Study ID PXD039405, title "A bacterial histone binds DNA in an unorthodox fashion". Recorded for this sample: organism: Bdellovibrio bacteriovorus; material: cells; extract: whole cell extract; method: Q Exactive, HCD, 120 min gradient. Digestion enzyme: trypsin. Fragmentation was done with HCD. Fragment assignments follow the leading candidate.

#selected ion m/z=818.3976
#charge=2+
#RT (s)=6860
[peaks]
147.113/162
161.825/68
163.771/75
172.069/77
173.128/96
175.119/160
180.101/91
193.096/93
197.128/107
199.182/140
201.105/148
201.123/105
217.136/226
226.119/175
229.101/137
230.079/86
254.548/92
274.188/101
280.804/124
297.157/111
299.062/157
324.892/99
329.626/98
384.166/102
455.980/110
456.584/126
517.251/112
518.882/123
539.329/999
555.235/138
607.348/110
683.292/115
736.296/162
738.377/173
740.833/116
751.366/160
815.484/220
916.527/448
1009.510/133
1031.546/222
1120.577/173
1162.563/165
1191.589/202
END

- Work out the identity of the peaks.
  175.119 [y1], 274.188 [y2], 539.329 [y5], 815.484 [y7], 916.527 [y8], 1031.546 [y9], 1191.589 [y10], 217.136 [a2]

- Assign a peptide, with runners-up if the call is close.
  LMEAC[+57.0215]DTYIPAPVR, 0.99